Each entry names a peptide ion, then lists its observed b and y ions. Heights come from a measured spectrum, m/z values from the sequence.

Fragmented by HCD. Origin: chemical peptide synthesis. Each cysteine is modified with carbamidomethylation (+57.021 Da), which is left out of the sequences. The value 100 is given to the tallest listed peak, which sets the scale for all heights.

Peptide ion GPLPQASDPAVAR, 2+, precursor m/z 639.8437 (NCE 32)
m/z: 155.081 | I: 29 b2
m/z: 175.119 | I: 2 y1
m/z: 246.156 | I: 3 y2
m/z: 268.166 | I: 8 b3
m/z: 365.218 | I: 1 b4
m/z: 457.738 | I: 3 y9 2+
m/z: 506.265 | I: 100 y10 2+
m/z: 513.314 | I: 66 y5
m/z: 562.807 | I: 2 y11 2+
m/z: 564.314 | I: 2 b6
m/z: 628.341 | I: 5 y6
m/z: 715.373 | I: 16 y7
m/z: 766.373 | I: 2 b8
m/z: 786.410 | I: 41 y8
m/z: 914.469 | I: 12 y9
m/z: 1011.522 | I: 53 y10
m/z: 1124.606 | I: 5 y11

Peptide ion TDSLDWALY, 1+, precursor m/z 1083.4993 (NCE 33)
m/z: 182.081 | I: 7 y1
m/z: 217.082 | I: 43 b2
m/z: 295.165 | I: 35 y2
m/z: 304.114 | I: 60 b3
m/z: 417.198 | I: 16 b4
m/z: 532.225 | I: 100 b5
m/z: 718.304 | I: 47 b6
m/z: 789.341 | I: 93 b7
m/z: 902.425 | I: 25 b8

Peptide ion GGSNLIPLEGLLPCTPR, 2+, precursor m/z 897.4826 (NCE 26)
m/z: 272.172 | I: 2 y2
m/z: 316.125 | I: 2 b4
m/z: 429.209 | I: 17 b5
m/z: 542.293 | I: 22 b6
m/z: 626.840 | I: 10 y11 2+
m/z: 630.303 | I: 25 y5
m/z: 683.382 | I: 4 y12 2+
m/z: 743.387 | I: 5 y6
m/z: 856.471 | I: 1 y7
m/z: 881.473 | I: 2 b9
m/z: 913.492 | I: 9 y8
m/z: 1042.535 | I: 4 y9
m/z: 1051.578 | I: 2 b11
m/z: 1155.619 | I: 2 y10
m/z: 1164.662 | I: 4 b12
m/z: 1252.672 | I: 100 y11
m/z: 1365.756 | I: 4 y12

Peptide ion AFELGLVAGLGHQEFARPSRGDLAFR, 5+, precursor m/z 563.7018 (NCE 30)
m/z: 175.119 | I: 4 y1
m/z: 219.113 | I: 26 b2
m/z: 348.155 | I: 10 b3
m/z: 461.239 | I: 1 b4
m/z: 464.921 | I: 1 y12 3+
m/z: 506.309 | I: 5 y4
m/z: 509.775 | I: 1 y9 2+
m/z: 550.622 | I: 2 y14 3+
m/z: 596.308 | I: 6 y15 3+
m/z: 615.315 | I: 26 y16 3+
m/z: 653.010 | I: 11 y17 3+
m/z: 672.017 | I: 59 y18 3+
m/z: 695.696 | I: 100 y19 3+
m/z: 728.719 | I: 49 y20 3+
m/z: 766.414 | I: 5 y21 3+
m/z: 785.421 | I: 27 y22 3+
m/z: 823.115 | I: 2 y23 3+
m/z: 825.429 | I: 1 y14 2+
m/z: 922.469 | I: 1 y16 2+

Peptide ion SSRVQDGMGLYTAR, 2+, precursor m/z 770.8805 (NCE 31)
m/z: 175.071 | I: 3 b2
m/z: 175.119 | I: 25 y1
m/z: 246.156 | I: 4 y2
m/z: 331.172 | I: 12 b3
m/z: 347.204 | I: 4 y3
m/z: 430.241 | I: 3 b4
m/z: 510.267 | I: 5 y4
m/z: 516.251 | I: 3 b10 2+
m/z: 558.299 | I: 3 b5
m/z: 673.326 | I: 98 b6
m/z: 680.373 | I: 8 y6
m/z: 683.848 | I: 4 y12 2+
m/z: 727.364 | I: 3 y13 2+
m/z: 730.348 | I: 3 b7
m/z: 811.413 | I: 2 y7
m/z: 861.388 | I: 4 b8
m/z: 868.435 | I: 100 y8
m/z: 918.410 | I: 7 b9
m/z: 983.461 | I: 15 y9
m/z: 1031.494 | I: 14 b10
m/z: 1111.520 | I: 15 y10
m/z: 1194.557 | I: 9 b11
m/z: 1210.589 | I: 10 y11
m/z: 1295.605 | I: 3 b12
m/z: 1366.642 | I: 7 b13

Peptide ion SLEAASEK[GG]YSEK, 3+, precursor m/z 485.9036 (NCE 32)
m/z: 147.113 | I: 34 y1
m/z: 201.123 | I: 85 b2
m/z: 276.155 | I: 17 y2
m/z: 330.166 | I: 17 b3
m/z: 363.187 | I: 64 y3
m/z: 384.698 | I: 5 y5 2+
m/z: 401.203 | I: 6 b4
m/z: 449.219 | I: 5 y6 2+
m/z: 472.240 | I: 4 b5
m/z: 492.735 | I: 35 y7 2+
m/z: 526.251 | I: 100 y4
m/z: 528.254 | I: 30 y8 2+
m/z: 563.772 | I: 12 y9 2+
m/z: 590.778 | I: 25 b10 2+
m/z: 628.294 | I: 9 y10 2+
m/z: 655.299 | I: 3 b11 2+
m/z: 768.389 | I: 77 y5
m/z: 897.431 | I: 42 y6
m/z: 930.453 | I: 3 b8
m/z: 984.463 | I: 89 y7
m/z: 1055.500 | I: 52 y8
m/z: 1126.537 | I: 12 y9

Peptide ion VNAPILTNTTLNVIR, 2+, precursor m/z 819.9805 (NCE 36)
m/z: 175.119 | I: 23 y1
m/z: 214.119 | I: 63 b2
m/z: 285.156 | I: 19 b3
m/z: 288.203 | I: 8 y2
m/z: 382.208 | I: 5 b4
m/z: 387.271 | I: 5 y3
m/z: 501.314 | I: 9 y4
m/z: 614.398 | I: 9 y5
m/z: 677.906 | I: 3 y12 2+
m/z: 715.446 | I: 18 y6
m/z: 816.494 | I: 19 y7
m/z: 930.537 | I: 50 y8
m/z: 1031.584 | I: 100 y9
m/z: 1144.668 | I: 87 y10
m/z: 1257.753 | I: 19 y11
m/z: 1354.805 | I: 57 y12
m/z: 1425.842 | I: 5 y13

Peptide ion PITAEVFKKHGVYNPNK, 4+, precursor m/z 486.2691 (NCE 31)
m/z: 147.113 | I: 96 y1
m/z: 211.144 | I: 56 b2
m/z: 261.156 | I: 11 y2
m/z: 312.192 | I: 19 b3
m/z: 318.161 | I: 4 y5 2+
m/z: 358.208 | I: 96 y3
m/z: 383.229 | I: 19 b4
m/z: 436.587 | I: 15 b12 3+
m/z: 444.579 | I: 11 y11 3+
m/z: 464.735 | I: 26 y8 2+
m/z: 472.251 | I: 30 y4
m/z: 477.602 | I: 22 y12 3+
m/z: 490.942 | I: 15 b13 3+
m/z: 512.271 | I: 48 b5
m/z: 528.783 | I: 15 y9 2+
m/z: 528.956 | I: 52 b14 3+
m/z: 544.295 | I: 19 y14 3+
m/z: 577.977 | I: 100 y15 3+
m/z: 592.830 | I: 30 y10 2+
m/z: 599.321 | I: 7 b16 3+
m/z: 611.340 | I: 22 b6
m/z: 615.672 | I: 41 y16 3+
m/z: 635.315 | I: 52 y5
m/z: 666.365 | I: 70 y11 2+
m/z: 715.899 | I: 37 y12 2+
m/z: 780.420 | I: 41 y13 2+
m/z: 791.405 | I: 26 y7
m/z: 792.930 | I: 26 b14 2+
m/z: 815.939 | I: 33 y14 2+
m/z: 866.462 | I: 22 y15 2+
m/z: 928.464 | I: 19 y8

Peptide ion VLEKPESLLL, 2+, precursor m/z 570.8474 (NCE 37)
m/z: 132.102 | I: 74 y1
m/z: 213.160 | I: 63 b2
m/z: 245.186 | I: 65 y2
m/z: 342.202 | I: 25 b3
m/z: 470.297 | I: 19 b4
m/z: 671.397 | I: 22 y6
m/z: 696.393 | I: 8 b6
m/z: 783.425 | I: 80 b7
m/z: 799.492 | I: 8 y7
m/z: 896.509 | I: 100 b8
m/z: 928.535 | I: 15 y8
m/z: 1009.593 | I: 6 b9
m/z: 1041.619 | I: 7 y9

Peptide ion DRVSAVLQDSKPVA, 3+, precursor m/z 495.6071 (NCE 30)
m/z: 189.123 | I: 1 y2
m/z: 286.176 | I: 18 y3
m/z: 314.674 | I: 3 b6 2+
m/z: 371.216 | I: 4 b7 2+
m/z: 372.698 | I: 3 y7 2+
m/z: 414.271 | I: 4 y4
m/z: 429.240 | I: 3 y8 2+
m/z: 458.236 | I: 1 b4
m/z: 501.303 | I: 11 y5
m/z: 529.273 | I: 37 b5
m/z: 616.330 | I: 23 y6
m/z: 628.341 | I: 100 b6
m/z: 648.849 | I: 3 b12 2+
m/z: 741.425 | I: 25 b7
m/z: 744.389 | I: 14 y7
m/z: 857.473 | I: 4 y8
m/z: 869.484 | I: 2 b8
m/z: 984.511 | I: 2 b9
m/z: 1071.543 | I: 2 b10

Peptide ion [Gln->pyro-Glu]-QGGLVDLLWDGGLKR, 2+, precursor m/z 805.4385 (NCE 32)
m/z: 175.119 | I: 27 y1
m/z: 303.214 | I: 5 y2
m/z: 339.166 | I: 75 b4
m/z: 438.235 | I: 75 b5
m/z: 472.769 | I: 4 y8 2+
m/z: 473.319 | I: 3 y4
m/z: 529.311 | I: 15 y9 2+
m/z: 530.341 | I: 72 y5
m/z: 553.262 | I: 79 b6
m/z: 586.825 | I: 11 y10 2+
m/z: 636.359 | I: 7 y11 2+
m/z: 645.368 | I: 54 y6
m/z: 666.346 | I: 22 b7
m/z: 779.430 | I: 5 b8
m/z: 831.447 | I: 100 y7
m/z: 944.531 | I: 58 y8
m/z: 1057.615 | I: 25 y9
m/z: 1172.642 | I: 54 y10
m/z: 1271.711 | I: 10 y11

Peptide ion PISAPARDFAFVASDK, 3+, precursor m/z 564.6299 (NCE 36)
m/z: 147.113 | I: 57 y1
m/z: 211.144 | I: 29 b2
m/z: 262.140 | I: 47 y2
m/z: 298.176 | I: 13 b3
m/z: 349.172 | I: 56 y3
m/z: 420.209 | I: 51 y4
m/z: 519.277 | I: 16 y5
m/z: 662.338 | I: 31 y12 2+
m/z: 666.346 | I: 10 y6
m/z: 697.857 | I: 8 y13 2+
m/z: 737.383 | I: 3 y7
m/z: 741.373 | I: 100 y14 2+
m/z: 797.915 | I: 27 y15 2+
m/z: 884.451 | I: 4 y8
m/z: 1173.605 | I: 4 b11
m/z: 1323.669 | I: 3 y12